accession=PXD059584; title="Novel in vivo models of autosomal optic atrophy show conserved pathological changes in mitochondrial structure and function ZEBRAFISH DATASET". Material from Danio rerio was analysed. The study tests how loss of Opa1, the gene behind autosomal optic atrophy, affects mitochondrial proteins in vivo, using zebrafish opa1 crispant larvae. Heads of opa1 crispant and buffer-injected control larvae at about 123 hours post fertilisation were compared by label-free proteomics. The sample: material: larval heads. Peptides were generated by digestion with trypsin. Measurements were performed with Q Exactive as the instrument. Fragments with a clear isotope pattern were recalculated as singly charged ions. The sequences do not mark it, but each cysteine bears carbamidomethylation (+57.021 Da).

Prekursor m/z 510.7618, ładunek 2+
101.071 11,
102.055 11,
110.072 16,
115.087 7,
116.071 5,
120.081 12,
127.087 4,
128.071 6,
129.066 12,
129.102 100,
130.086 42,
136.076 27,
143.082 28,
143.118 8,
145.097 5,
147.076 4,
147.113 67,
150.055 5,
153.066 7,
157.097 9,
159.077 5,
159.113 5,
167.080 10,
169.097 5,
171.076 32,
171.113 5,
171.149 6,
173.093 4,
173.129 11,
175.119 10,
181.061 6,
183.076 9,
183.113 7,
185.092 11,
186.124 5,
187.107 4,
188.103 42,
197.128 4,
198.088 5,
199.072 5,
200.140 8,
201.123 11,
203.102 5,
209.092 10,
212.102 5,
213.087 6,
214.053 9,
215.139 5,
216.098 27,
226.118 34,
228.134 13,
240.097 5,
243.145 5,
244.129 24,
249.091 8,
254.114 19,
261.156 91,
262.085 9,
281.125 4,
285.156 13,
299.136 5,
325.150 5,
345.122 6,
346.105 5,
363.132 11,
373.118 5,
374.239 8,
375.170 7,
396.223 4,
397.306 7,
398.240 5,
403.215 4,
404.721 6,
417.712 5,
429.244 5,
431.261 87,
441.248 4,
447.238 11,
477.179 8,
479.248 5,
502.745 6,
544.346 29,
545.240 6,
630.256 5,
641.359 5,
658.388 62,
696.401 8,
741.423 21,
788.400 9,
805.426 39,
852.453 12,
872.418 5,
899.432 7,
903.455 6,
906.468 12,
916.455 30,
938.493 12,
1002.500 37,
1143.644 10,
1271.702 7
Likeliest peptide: NTM(+15.99)NIGINK
Chance of being right: 99%
Runners-up: none found
Mods: oxidation on M3
Molecular formula: C41H73N13O15S
Monoisotopic mass: 1019.5070 Da
Precursor mass error: +2.0 ppm
Matched intensity: 56%
Bonds covered: 8 of 8
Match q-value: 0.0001
Source protein: Apolipoprotein B-100 (apoba, A0A8N7T7N7)
Protein positions: 1692-1700
Species: Danio rerio
Annotated peaks: 147.113 = y1, 261.156 = y2, 374.239 = y3, 431.261 = y4, 544.346 = y5, 658.388 = y6, 805.426 = y7, 403.215 = y7++, 906.468 = y8, 216.098 = b2, 363.132 = b3, 477.179 = b4, 129.102 = y1-H2O, 130.086 = y1-NH3, 243.145 = y2-H2O, 244.129 = y2-NH3, 641.359 = y6-NH3, 741.423 = y7-CH4SO, 788.400 = y7-NH3, 198.088 = b2-H2O, 199.072 = b2-NH3, 299.136 = b3-CH4SO, 345.122 = b3-H2O, 346.105 = b3-NH3, 630.256 = b6-NH3, 188.103 = a2, 143.118 = internal IG-CO, 171.113 = internal IG, 200.140 = internal NI-CO, 228.134 = internal NI, 249.091 = internal TM(+15.99), 262.085 = internal M(+15.99)N, 285.156 = internal NIG, 375.170 = internal M(+15.99)NI, 398.240 = internal NIGI